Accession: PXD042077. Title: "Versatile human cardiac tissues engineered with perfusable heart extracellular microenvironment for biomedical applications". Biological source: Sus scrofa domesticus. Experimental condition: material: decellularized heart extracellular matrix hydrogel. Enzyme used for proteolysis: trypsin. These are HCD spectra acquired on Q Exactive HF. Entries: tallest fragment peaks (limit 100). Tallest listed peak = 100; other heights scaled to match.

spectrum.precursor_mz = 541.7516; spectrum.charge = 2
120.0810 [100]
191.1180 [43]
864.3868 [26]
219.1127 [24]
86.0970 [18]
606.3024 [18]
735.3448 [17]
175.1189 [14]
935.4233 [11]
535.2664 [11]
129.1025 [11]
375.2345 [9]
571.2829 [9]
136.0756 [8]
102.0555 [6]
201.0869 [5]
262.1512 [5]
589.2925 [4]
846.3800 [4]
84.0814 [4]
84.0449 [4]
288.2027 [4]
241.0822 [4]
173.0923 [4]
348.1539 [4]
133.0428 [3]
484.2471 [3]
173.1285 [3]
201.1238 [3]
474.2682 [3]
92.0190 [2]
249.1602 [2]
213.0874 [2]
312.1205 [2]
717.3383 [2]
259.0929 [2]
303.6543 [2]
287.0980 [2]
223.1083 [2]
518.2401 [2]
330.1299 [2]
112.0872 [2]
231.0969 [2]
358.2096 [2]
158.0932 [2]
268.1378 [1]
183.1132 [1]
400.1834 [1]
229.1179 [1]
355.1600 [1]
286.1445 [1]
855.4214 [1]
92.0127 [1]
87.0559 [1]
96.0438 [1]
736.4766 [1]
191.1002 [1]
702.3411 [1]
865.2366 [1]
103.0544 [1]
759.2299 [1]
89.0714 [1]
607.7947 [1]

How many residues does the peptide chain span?
9 residues in total.

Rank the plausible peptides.
FAEEAC[Carbamidomethyl]SLR
Assignment confidence: 99%
Could also be: none in contention

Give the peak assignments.
m/z 175.1189: y1
m/z 288.2027: y2
m/z 375.2345: y3
m/z 535.2664: y4
m/z 268.1378: y4++
m/z 606.3024: y5
m/z 303.6543: y5++
m/z 735.3448: y6
m/z 864.3868: y7
m/z 935.4233: y8
m/z 219.1127: b2
m/z 348.1539: b3
m/z 158.0932: y1-NH3
m/z 358.2096: y3-NH3
m/z 518.2401: y4-NH3
m/z 717.3383: y6-H2O
m/z 846.3800: y7-H2O
m/z 191.1180: a2
m/z 173.0923: internal AE-CO
m/z 173.1285: internal SL-CO
m/z 183.1132: internal SL-H2O
m/z 201.0869: internal AE
m/z 201.1238: internal SL
m/z 231.0969: internal EE-CO
m/z 241.0822: internal EE-H2O
m/z 259.0929: internal EE
m/z 312.1205: internal AEE-H2O
m/z 330.1299: internal AEE
m/z 84.0449: imm. E-H2O
m/z 86.0970: imm. L/I
m/z 102.0555: imm. E
m/z 112.0872: imm. R-NH3
m/z 120.0810: imm. F
m/z 133.0428: imm. C(cam)

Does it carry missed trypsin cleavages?
No site was missed.

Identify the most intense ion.
Ion: imm. F. m/z: 120.0810. Corresponds to the immonium ion of phenylalanine.